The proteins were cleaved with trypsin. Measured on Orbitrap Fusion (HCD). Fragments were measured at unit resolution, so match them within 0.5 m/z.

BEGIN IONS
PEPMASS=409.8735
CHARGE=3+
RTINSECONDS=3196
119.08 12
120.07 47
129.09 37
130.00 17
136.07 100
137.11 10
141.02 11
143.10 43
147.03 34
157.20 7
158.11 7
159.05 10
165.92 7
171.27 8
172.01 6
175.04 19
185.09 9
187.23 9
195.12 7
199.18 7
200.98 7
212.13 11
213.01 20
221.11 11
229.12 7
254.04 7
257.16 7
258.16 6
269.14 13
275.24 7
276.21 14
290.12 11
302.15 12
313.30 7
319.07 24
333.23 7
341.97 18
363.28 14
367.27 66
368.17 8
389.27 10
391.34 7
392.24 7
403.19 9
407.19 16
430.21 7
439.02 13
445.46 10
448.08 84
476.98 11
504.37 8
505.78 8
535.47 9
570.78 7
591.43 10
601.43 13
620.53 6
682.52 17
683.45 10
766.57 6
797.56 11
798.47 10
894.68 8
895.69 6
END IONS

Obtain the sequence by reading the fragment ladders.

With m/z 409.8735 and charge 3+, the precursor has a neutral mass of 1226.599 Da.

Start at 19.018 (water plus a proton) and follow the y series from the C-terminus:
y1 147.03: +128.01 = K/Q
y2 276.21: +129.18 = E
y3 407.19: +130.98 = M
y4 535.47: +128.28 = K/Q
y5 682.52: +147.05 = F
y6 797.56: +115.04 = D
Final y -> MH+: 430.05 = a stretch that the mass alone does not identify

Together the steps give (430.05 Da)DF(K/Q)ME(K/Q), with each open stretch written as its mass.

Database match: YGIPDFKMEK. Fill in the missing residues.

YGIP accounts for the 430.05 gap (calc. 430.222).
Its calculated mass is 1226.601 Da, and the precursor gives 1226.599.

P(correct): 0.99
Interpreted peaks: 147.03: y1+ +K | 276.21: y2+ +E | 407.19: y3+ +M | 535.47: y4+ +K | 682.52: y5+ +F | 341.97: y5++ | 797.56: y6+ +D | 448.08: y7++ +P | 504.37: y8++ +I | 221.11: b2+ +YG | 476.98: b8++ | 129.09: y1-H2O+ | 389.27: y3-H2O+ | 120.07: Imm-F | 136.07: Imm-Y